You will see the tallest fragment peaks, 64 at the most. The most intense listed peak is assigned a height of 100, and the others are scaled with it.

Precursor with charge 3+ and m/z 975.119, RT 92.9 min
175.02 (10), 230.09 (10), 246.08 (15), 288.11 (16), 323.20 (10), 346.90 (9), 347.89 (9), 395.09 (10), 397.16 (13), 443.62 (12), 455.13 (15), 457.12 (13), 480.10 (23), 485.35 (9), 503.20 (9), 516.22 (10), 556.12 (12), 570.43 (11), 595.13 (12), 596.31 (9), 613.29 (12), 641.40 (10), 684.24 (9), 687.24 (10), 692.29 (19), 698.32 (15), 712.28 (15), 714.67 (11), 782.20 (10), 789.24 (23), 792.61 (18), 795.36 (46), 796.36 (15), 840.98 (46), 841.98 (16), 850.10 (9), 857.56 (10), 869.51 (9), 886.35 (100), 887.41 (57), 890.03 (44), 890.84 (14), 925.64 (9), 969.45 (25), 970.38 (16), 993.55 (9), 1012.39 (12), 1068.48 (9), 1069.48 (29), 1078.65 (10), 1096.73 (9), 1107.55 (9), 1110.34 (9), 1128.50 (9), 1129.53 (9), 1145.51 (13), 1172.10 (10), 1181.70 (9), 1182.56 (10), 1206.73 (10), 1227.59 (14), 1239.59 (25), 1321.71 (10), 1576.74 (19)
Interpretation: NMTSPIADFPAPPPYSAVT[Phospho]PPPDAFSR 65%; or NMTSPIADFPAPPPY[Phospho]SAVTPPPDAFSR 30%
Same sequence; the site is what is uncertain.
Protein match: Synaptopodin-2 (SYNPO2, Q9UMS6)
Species: Homo sapiens
Measured neutral mass: 2922.335 Da
Ion assignments (best match):
175.02 10 y1
230.09 10 ?
246.08 15 b2
288.11 16 ?
323.20 10 ?
346.90 9 ?
347.89 9 ?
395.09 10 ?
397.16 13 ?
443.62 12 y8(2+)
455.13 15 ?
457.12 13 ?
480.10 23 y4
485.35 9 y9-H3PO4(2+)
503.20 9 a5
516.22 10 ?
556.12 12 ?
570.43 11 y11-H3PO4(2+)
595.13 12 y5
596.31 9 ?
613.29 12 ?
641.40 10 ?
684.24 9 ?
687.24 10 a7
692.29 19 y6
698.32 15 b7-NH3
712.28 15 ?
714.67 11 ?
782.20 10 ?
789.24 23 y7
792.61 18 y15-H3PO4(2+) or y14(2+)
795.36 46 ?
796.36 15 ?
840.98 46 y16-H3PO4(2+) or y15(2+)
841.98 16 ?
850.10 9 ?
857.56 10 ?
869.51 9 ?
886.35 100 y8
887.41 57 y8+i
890.03 44 y16(2+)
890.84 14 ?
925.64 9 y17(2+)
969.45 25 y9-H3PO4
970.38 16 ?
993.55 9 ?
1012.39 12 ?
1068.48 9 y10-H3PO4
1069.48 29 ?
1078.65 10 ?
1096.73 9 ?
1107.55 9 b21-H2O(2+)
1110.34 9 ?
1128.50 9 b11-NH3
1129.53 9 ?
1145.51 13 b11
1172.10 10 ?
1181.70 9 ?
1182.56 10 ?
1206.73 10 ?
1227.59 14 ?
1239.59 25 ?
1321.71 10 ?
1576.74 19 ?

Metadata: Taxon: Homo sapiens. Recorded for this sample: material: skeletal muscle biopsy; clinical group: healthy (no neuromuscular disorder); extract: whole tissue protein lysate, tryptic digest. Digest: trypsin. Fragment spectra were generated by HCD and measured on Orbitrap Fusion Lumos. Fragments were measured at unit resolution, so match them within 0.5 m/z.